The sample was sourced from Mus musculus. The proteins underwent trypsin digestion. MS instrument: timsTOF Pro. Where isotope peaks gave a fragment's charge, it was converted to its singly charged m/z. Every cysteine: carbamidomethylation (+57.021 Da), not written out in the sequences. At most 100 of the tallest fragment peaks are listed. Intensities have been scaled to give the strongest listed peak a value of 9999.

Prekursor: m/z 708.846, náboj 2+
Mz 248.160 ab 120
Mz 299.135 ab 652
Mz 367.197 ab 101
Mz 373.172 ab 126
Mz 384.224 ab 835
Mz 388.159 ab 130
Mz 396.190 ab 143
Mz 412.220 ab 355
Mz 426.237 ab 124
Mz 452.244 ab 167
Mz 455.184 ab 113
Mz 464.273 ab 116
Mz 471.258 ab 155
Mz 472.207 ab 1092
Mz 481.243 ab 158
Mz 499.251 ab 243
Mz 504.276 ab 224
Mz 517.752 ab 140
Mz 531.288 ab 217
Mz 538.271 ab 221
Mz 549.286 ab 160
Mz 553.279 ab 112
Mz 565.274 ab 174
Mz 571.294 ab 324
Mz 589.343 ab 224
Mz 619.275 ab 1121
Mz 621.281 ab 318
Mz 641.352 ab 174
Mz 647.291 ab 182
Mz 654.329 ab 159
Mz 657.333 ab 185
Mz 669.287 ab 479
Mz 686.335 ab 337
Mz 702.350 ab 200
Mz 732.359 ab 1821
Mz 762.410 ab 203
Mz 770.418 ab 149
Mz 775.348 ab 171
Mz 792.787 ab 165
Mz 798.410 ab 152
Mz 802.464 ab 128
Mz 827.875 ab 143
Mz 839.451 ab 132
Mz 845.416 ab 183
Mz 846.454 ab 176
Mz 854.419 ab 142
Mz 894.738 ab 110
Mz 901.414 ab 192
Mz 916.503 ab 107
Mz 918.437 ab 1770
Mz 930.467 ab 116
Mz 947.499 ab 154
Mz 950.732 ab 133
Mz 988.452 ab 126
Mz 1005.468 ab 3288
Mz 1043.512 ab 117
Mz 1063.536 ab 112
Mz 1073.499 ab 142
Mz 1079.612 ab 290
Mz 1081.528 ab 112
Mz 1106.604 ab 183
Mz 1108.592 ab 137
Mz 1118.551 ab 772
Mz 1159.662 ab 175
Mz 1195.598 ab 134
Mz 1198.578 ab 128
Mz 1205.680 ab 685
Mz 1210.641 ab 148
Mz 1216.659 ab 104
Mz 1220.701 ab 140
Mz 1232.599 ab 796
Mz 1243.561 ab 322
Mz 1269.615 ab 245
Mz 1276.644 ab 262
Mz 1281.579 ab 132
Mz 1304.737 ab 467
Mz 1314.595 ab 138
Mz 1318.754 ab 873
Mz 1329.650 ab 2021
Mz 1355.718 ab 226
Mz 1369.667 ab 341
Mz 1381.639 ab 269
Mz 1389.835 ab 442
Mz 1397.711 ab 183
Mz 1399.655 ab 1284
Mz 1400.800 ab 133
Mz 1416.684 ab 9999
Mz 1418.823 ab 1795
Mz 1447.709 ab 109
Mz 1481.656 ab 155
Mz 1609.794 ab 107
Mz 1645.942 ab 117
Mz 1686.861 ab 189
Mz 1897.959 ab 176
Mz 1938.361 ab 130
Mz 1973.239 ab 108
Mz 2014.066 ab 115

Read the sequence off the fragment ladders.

Given a precursor m/z of 708.846 and a charge of 2+, the neutral mass equals 1415.677 Da.

Take water plus a proton (19.018) as the start and read the y series from the C-terminus:
y 472.207: +453.189 = a gap, not read here
y 619.275: +147.068 = F
y 732.359: +113.084 = L/I
y 918.437: +186.078 = W
y 1005.468: +87.031 = S
y 1118.551: +113.083 = L/I
y 1232.599: +114.048 = N
y 1329.650: +97.051 = P
What remains between the final y ion and the whole peptide (MH+)? 87.03 = S

b-ion ladder, read starting at the N-terminus, from a single proton (1.007):
b 299.135: +298.128 = a gap, not read here
b 412.220: +113.085 = L/I
b 499.251: +87.031 = S
b 798.410: +299.159 = a gap, perhaps L/I + W

What the steps support is SPNLSWLF[gap 453.189]; they leave the rest open. L stands for leucine or isoleucine, which have the same mass.

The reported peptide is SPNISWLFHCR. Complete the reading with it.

HC[+57.0215]R weighs 453.191, for the gap of 453.189.
Peptide mass: 1415.677 Da (calculated).

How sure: confident
Ions assigned: b3 299.135 | a4 384.224 | b4 412.220 | y3-NH3 455.184 | a5 471.258 | y3 472.207 | b5-H2O 481.243 | b5 499.251 | y4 619.275 | y5 732.359 | a7 770.418 | b7 798.410 | y6-NH3 901.414 | y6 918.437 | y7-NH3 988.452 | y7 1005.468 | y8 1118.551 | y9 1232.599 | y10 1329.650 | p 1416.684